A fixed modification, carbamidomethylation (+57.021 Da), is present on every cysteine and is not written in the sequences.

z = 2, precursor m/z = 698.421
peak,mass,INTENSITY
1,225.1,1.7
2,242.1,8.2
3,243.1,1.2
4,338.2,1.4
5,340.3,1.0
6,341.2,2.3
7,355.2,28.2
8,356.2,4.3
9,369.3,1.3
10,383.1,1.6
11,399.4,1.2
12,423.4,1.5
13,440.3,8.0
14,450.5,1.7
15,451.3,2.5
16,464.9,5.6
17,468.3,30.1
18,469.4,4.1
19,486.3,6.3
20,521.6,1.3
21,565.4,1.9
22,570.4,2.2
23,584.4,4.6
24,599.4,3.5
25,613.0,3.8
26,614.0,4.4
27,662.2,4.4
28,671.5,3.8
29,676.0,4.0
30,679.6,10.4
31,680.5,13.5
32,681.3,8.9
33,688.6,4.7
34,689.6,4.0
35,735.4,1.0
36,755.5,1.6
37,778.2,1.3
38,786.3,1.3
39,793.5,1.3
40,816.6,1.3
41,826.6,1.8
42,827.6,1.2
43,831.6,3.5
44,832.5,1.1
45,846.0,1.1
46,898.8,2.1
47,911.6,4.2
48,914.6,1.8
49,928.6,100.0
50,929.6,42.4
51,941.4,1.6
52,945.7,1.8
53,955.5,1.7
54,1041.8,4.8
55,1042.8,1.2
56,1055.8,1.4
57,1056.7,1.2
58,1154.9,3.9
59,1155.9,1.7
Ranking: {"LQLLPPPQPAPPK": "99%"}
Modified residues: none; Chemical formula: C67H110N16O16; Theoretical neutral mass: 1394.8286 Da; Matched intensity: 67%; Bonds covered: 6 of 12; Precursor neutral mass: 1394.827 Da; Stretches of unproven order: L1-Q2, P7-A10, P11-K13
Peak labels: y(9) at 928.6, y(9) M+1 at 929.6, b(4) at 468.3, b(3) at 355.2, b(2) at 242.1, a(4) at 440.3, y(9)^2 at 464.9, b(6) at 662.2, b(3) M+1 at 356.2, b(4) M+1 at 469.4, y(11) at 1154.9, y(8) at 831.6, b(4)-17 at 451.3, y(3) at 341.2, y(11) M+1 at 1155.9, y(8) M+1 at 832.5

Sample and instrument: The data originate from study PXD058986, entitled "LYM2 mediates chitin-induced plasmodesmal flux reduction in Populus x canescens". The sample material stems from Populus tremula x Populus alba. Experimental condition: strain: INRA 717-1B4; material: leaf; extract: chitin bead affinity pull-down, SDS-PAGE gel slice in-gel tryptic digest. The peptides come from proteins digested with trypsin. The instrument in this experiment was LTQ Orbitrap Velos. Fragment m/z values are accurate only to about 0.5.